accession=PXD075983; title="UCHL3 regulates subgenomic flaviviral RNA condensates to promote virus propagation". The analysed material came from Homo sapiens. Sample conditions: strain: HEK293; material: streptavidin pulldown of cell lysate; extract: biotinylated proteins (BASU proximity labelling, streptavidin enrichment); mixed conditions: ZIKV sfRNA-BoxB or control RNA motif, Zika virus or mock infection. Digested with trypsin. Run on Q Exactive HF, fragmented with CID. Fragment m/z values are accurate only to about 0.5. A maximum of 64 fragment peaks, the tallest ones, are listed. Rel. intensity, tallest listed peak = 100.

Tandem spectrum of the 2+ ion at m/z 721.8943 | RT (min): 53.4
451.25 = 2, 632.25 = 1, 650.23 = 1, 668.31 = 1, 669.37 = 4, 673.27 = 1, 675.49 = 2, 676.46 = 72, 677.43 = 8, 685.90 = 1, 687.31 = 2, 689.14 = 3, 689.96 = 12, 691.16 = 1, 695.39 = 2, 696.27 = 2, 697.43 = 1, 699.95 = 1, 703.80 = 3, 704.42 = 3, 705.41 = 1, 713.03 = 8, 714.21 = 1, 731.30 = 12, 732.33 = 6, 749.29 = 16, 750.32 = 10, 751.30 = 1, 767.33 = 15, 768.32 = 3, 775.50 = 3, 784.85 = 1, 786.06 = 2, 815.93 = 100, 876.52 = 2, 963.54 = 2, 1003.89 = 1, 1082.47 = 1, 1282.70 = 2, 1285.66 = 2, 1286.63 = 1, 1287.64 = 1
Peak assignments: 451.25 = y1 +K[TMTpro] | 676.46 = y3 +PQ | 775.50 = y4 +V | 876.52 = y5 +T | 668.31 = b6 | 767.33 = b7 +V | 749.29 = b7-H2O | 713.03 = precursor-H2O++ | 677.43 = y3 M+1 | 768.32 = b7 M+1
Possible peptides:
1) TTNYSTVPQK[TMTpro] (99%)
Chemical formula: C57[13C]7H104N14[15N]2O21; Intensity explained: 41%; Taxon: Homo sapiens; Measured neutral mass: 1441.774 Da